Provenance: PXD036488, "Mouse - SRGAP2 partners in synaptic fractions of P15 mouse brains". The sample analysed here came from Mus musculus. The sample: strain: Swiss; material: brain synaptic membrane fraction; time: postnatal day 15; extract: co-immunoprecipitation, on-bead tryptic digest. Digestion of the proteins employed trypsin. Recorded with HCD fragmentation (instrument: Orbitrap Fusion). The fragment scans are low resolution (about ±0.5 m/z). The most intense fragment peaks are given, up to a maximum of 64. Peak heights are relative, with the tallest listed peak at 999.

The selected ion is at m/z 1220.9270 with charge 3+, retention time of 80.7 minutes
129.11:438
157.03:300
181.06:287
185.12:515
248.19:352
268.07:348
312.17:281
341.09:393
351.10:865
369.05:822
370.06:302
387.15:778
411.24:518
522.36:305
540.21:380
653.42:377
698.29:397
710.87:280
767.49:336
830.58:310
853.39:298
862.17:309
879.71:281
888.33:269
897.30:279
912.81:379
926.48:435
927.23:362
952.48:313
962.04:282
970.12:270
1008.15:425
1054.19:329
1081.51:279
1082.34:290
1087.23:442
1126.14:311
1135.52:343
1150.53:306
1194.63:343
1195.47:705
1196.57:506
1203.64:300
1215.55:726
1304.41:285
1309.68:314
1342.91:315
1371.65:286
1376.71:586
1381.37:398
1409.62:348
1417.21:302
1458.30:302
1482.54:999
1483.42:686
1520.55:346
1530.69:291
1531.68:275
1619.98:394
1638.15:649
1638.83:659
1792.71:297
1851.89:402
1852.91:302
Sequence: SPTTPVDPERQWNLTSPSEETLNEGEILEYTK
Confidence: 90%
Molecular formula: C159H246N40O59
Monoisotopic mass: 3659.7479 Da
Explained intensity: 41%
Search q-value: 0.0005
Protein match: Calmodulin-regulated spectrin-associated protein 2 (Camsap2, Q8C1B1)
Residues: 836-867
Organism: Mus musculus
Fragment annotation: 129.11 (y1-H2O); 157.03 (a2); 185.12 (b2); 248.19 (y2); 268.07 (b3-H2O); 387.15 (b4); 411.24 (y3); 540.21 (y4); 653.42 (y5); 698.29 (b7); 862.17 (b15^2); 926.48 (y16^2); 952.48 (y8); 970.12 (y17^2); 1081.51 (y9); 1126.14 (y29^3); 1195.47 (y10); 1196.57 (y10 isotope); 1409.62 (y12); 1482.54 (y25^2); 1530.69 (y26-H2O^2); 1638.15 (y28^2); 1851.89 (y16); 1852.91 (y16 isotope)